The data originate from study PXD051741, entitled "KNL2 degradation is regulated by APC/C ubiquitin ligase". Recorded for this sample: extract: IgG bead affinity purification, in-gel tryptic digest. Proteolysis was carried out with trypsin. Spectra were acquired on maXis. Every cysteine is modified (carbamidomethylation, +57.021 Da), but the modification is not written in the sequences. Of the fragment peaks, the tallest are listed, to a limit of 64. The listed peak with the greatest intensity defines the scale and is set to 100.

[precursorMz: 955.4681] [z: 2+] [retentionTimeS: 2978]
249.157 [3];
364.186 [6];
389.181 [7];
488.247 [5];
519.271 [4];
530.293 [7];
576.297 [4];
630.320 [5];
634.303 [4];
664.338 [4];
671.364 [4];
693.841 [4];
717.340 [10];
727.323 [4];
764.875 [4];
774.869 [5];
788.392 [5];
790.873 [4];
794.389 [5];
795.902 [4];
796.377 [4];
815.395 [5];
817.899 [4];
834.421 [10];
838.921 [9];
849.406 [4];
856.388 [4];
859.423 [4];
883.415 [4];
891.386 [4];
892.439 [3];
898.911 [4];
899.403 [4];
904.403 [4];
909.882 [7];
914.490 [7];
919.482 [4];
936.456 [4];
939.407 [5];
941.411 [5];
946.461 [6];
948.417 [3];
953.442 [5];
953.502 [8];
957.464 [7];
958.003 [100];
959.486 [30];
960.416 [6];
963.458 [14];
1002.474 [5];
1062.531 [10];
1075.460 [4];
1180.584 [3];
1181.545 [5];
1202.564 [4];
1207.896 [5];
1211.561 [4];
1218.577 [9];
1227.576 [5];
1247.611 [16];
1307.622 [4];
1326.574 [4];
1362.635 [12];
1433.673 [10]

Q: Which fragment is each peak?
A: 519.27 is y5, 634.30 is y6 +D, 834.42 is y8 +SI, 963.46 is y9 +E, 1062.53 is y10 +V, 1247.61 is y12 +GQ, 1362.64 is y13 +D, 1433.67 is y14 +A, 717.34 is y14++, 364.19 is b3 +LYS, 764.88 is y15-H2O++, 530.29 is b5-H2O, 249.16 is a2, 946.46 is precursor-H2O++

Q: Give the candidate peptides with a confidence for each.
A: LYSIADGQVESIDGDLSK (0.99)

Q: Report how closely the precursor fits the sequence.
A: Theoretical m/z = 955.4731, thus error = -5.2 ppm.

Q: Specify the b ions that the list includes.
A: b3.